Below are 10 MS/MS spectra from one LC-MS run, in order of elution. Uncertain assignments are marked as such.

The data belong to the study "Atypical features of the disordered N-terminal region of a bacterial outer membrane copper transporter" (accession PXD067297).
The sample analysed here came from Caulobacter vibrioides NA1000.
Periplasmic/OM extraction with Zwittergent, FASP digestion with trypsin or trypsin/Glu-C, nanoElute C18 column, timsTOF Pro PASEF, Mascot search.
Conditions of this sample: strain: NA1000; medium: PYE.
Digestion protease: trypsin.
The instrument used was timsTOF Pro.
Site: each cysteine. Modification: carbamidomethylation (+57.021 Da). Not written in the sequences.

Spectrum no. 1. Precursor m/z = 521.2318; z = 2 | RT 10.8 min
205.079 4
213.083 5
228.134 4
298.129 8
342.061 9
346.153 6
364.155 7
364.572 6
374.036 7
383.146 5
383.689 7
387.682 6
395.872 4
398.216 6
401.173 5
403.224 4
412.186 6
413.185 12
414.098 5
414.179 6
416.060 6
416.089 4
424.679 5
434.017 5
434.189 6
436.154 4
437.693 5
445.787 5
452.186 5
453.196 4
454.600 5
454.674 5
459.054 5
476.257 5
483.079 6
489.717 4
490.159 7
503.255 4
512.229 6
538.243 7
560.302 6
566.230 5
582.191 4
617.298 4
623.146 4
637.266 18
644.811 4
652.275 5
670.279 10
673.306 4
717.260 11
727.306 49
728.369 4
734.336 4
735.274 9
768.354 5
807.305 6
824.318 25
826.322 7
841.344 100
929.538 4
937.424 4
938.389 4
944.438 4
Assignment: SLNGGAEHADA - 0.99
Mods: none
Chemical formula: C41H64N14O18
Error: -3.1 ppm
Protein: Transcriptional regulator of stalk biogenesis staR (staR, A0A0H3C9J9)
Fragment assignments:
y9: 841.344
y8: 727.306
y9-NH3: 824.318
y4: 413.185
y7: 670.279
y6-H2O++: 298.129
y8++: 364.155
p-H2O++: 512.229
b5-NH3: 412.186
y7-H2O: 652.275
y2: 205.079
int. LN: 228.134

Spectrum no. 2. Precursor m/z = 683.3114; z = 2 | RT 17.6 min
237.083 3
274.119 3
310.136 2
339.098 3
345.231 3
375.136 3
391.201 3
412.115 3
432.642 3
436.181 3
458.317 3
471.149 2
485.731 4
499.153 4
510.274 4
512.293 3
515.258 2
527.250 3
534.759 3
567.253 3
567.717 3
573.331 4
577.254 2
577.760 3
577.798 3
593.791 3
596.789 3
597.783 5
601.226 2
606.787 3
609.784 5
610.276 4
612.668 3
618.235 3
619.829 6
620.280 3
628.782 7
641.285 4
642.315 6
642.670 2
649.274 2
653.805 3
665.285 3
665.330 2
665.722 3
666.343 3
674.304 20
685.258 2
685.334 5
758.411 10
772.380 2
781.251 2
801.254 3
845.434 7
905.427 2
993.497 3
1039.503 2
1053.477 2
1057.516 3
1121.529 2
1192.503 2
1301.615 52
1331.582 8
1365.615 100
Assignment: M(ox)PEM(ox)SGQDLVAR - 0.90
Mods: oxidation on M1 and oxidation on M4
Chemical formula: C54H92N16O21S2
Error: +1.3 ppm
Protein: Two-component response regulator FixJ (fixJ, A0A0H3C6K9)
Fragment assignments:
p-H2O++: 674.304
y7: 758.411
y8: 845.434
y11++: 609.784
y5: 573.331
y4: 458.317
y10-CH4SO: 1057.516
b3-CH4SO: 310.136
b6-CH4SO: 601.226
y10: 1121.529

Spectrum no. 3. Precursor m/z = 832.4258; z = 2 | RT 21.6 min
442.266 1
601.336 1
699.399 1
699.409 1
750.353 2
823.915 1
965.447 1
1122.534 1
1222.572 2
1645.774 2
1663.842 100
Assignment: KALETGVSQTWSNSR - 0.60
Fragment assignments:
p: 1663.842
y11: 1222.572
y6: 750.353
y8: 965.447
b7: 699.399
p-NH3++: 823.915
b4: 442.266

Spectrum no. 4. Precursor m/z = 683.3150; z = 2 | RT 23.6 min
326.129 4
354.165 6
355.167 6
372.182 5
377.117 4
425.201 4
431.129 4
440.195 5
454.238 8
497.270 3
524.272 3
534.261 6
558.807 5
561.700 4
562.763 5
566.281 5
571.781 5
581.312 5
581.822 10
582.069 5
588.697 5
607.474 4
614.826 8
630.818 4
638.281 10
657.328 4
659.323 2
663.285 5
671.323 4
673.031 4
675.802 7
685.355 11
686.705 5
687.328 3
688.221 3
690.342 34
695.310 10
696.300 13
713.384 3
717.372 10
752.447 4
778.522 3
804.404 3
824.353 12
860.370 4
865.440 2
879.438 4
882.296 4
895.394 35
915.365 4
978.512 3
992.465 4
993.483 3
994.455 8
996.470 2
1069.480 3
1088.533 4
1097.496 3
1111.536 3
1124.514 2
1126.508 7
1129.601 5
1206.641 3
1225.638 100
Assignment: ELEVAEGDAYNR - 0.90
Mods: none
Chemical formula: C57H88N16O23
Error: -3.9 ppm
Protein: Outer membrane protein assembly factor BamA (bamA, A0A0H3C9L0)
Fragment assignments:
y8: 895.394
y7: 824.353
y5: 638.281
y6: 695.310
y9: 994.455
b3-H2O: 354.165
b3: 372.182
b6: 671.323
b5-H2O: 524.272

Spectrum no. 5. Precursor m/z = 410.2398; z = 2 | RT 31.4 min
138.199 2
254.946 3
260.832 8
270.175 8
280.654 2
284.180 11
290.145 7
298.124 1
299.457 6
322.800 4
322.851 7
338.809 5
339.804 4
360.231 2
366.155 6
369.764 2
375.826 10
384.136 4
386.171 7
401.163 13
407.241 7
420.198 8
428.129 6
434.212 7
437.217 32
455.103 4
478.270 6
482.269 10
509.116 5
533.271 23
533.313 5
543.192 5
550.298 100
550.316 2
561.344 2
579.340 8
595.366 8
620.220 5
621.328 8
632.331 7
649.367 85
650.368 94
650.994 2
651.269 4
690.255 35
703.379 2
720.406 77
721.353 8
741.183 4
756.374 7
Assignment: VAVLFDR - 0.99
Mods: none
Chemical formula: C38H62N10O10
Error: +0.0 ppm
Protein: Endonuclease III (nth, A0A0H3CCN1)
Fragment assignments:
y4: 550.298
y5: 649.367
y6: 720.406
y3: 437.217
y4-NH3: 533.271
y2: 290.145
y5-NH3: 632.331
y6-NH3: 703.379
int. VLF: 360.231

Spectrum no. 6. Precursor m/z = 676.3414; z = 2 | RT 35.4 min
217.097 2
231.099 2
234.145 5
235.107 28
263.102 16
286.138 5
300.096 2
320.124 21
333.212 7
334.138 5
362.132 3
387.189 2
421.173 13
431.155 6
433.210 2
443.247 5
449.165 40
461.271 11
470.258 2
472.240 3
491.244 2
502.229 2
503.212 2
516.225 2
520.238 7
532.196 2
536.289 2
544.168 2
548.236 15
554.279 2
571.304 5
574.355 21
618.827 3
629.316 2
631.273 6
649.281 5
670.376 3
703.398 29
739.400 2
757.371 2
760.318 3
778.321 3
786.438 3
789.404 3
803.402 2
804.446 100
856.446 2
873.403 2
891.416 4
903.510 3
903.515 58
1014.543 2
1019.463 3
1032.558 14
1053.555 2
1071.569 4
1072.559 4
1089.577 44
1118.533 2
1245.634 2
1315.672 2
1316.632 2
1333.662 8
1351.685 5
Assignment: DFGEVTELQVSK - 0.99
Mods: none
Chemical formula: C59H94N14O22
Error: +1.1 ppm
Protein: Inositol-1-monophosphatase (suhB, Q9A3D5)
Fragment assignments:
y7: 804.446
y8: 903.515
y10: 1089.577
b4: 449.165
y6: 703.398
a2: 235.107
y5: 574.355
b3: 320.124
b2: 263.102
b5: 548.236
y9: 1032.558
a4: 421.173
y4: 461.271
y3: 333.212
a5: 520.238
b4-H2O: 431.155
b6-H2O: 631.273
y2: 234.145
b6: 649.281
int. GEV: 286.138
int. FGE: 334.138
int. VTEL: 443.247
y10-NH3: 1072.559
y10-H2O: 1071.569
b8: 891.416
int. TELQ: 472.240
b7: 778.321
b9: 1019.463
b7-H2O: 760.318
y7-H2O: 786.438
y11++: 618.827
b10: 1118.533
b8-H2O: 873.403
y10-H2O++: 536.289
int. TE: 231.099
int. FGEV: 433.210
int. ELQV: 470.258
int. GEVT: 387.189
y9-H2O: 1014.543

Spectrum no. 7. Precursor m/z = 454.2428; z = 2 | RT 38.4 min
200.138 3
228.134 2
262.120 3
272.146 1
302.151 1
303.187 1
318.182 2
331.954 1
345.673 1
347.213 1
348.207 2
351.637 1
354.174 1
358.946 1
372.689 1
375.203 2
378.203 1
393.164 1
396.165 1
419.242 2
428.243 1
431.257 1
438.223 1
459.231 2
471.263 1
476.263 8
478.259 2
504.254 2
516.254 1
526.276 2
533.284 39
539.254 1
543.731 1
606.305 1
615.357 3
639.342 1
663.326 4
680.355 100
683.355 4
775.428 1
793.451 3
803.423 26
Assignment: AVGFNMLR - 0.75
Fragment assignments:
y5: 680.355
y4: 533.284
y5-NH3: 663.326
a3: 200.138
int. FN: 262.120
y3: 419.242
b4: 375.203
b3: 228.134
y4-NH3: 516.254

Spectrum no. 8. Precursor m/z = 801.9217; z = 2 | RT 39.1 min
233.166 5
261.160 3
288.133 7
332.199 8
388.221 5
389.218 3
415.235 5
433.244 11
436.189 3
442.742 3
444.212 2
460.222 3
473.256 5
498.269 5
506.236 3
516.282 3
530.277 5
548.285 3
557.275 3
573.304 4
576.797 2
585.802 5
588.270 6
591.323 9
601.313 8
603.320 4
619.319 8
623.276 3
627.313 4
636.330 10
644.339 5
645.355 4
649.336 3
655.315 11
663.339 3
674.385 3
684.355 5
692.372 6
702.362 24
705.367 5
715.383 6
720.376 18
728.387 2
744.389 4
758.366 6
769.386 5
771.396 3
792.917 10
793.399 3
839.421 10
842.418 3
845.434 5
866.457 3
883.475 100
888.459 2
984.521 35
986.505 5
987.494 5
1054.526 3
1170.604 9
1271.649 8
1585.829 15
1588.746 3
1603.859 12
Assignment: FLATWTPAANNQLR - 0.99
Mods: none
Chemical formula: C73H111N21O20
Error: -1.6 ppm
Protein: TonB-dependent receptor protein (CCNA_00224, A0A0H3C698)
Fragment assignments:
y8: 883.475
y9: 984.521
b6-H2O: 702.362
b6: 720.376
b4: 433.244
p-H2O++: 792.917
y11++: 636.330
y10: 1170.604
b5-H2O: 601.313
b3: 332.199
b5: 619.319
y11: 1271.649
int. TW: 288.133
y6: 715.383
a6: 692.372
y10++: 585.802
b4-H2O: 415.235
a2: 233.166
y5: 644.339
y7-NH3: 769.386
y5-NH3: 627.313
y8-NH3: 866.457
p-NH3++: 793.399
y12-NH3++: 663.339
b2: 261.160
int. ATWT: 460.222
y13++: 728.387
b8: 888.459
y10-H2O++: 576.797

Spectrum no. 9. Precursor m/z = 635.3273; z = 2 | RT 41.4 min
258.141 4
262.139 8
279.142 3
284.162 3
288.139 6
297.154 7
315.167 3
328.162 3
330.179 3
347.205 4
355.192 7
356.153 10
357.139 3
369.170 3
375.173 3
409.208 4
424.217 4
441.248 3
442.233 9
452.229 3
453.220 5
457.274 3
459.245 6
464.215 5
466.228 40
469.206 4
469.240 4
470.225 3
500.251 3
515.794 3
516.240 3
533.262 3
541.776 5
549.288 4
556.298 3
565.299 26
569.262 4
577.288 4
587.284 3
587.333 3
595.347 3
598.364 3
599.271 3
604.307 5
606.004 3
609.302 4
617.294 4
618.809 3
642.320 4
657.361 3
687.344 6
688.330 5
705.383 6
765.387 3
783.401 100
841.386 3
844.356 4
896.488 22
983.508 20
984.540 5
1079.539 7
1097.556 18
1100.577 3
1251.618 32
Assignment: TANSLFAVGFDK - 0.99
Mods: none
Chemical formula: C58H88N14O18
Error: -0.0 ppm
Protein: Probable oxidoreductase (CCNA_00403, A0A0H3C6R5)
Fragment assignments:
y7: 783.401
y4: 466.228
y5: 565.299
y8: 896.488
y9: 983.508
y10: 1097.556
b4-H2O: 356.153
y2: 262.139
y10-H2O: 1079.539
int. NSL-H2O: 297.154
b7-H2O: 687.344
b7-NH3: 688.330
b5-H2O: 469.240
b6-NH3: 617.294
y3: 409.208
y10++: 549.288
y7-H2O: 765.387
b4-NH3: 357.139
int. NSL: 315.167
b5-NH3: 470.225

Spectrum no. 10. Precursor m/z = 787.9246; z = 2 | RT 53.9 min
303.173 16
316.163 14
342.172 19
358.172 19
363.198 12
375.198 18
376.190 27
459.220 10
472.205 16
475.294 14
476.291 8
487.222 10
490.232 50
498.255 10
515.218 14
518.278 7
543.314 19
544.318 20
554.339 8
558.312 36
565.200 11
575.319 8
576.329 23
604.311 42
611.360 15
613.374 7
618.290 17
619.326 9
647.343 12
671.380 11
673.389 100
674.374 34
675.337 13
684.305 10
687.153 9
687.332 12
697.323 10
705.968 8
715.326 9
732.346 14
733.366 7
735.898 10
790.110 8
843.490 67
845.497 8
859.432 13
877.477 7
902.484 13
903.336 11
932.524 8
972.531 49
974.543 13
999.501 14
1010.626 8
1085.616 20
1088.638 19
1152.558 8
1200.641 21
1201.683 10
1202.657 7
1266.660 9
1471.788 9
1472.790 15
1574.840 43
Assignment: NLFDLEGLPTLAGSK - 0.99
Mods: none
Chemical formula: C71H115N17O23
Error: -0.3 ppm
Protein: AtzE family amidohydrolase (CCNA_02696, A0A0H3CAH9)
Fragment assignments:
y7: 673.389
y9: 843.490
b4: 490.232
y10: 972.531
p: 1574.840
y13++: 674.374
y6: 576.329
y12: 1200.641
y11: 1085.616
y11++: 543.314
b3-NH3: 358.172
b3: 375.198
b9: 999.501
y5: 475.294
b6: 732.346
b12-H2O: 1266.660
b6-NH3: 715.326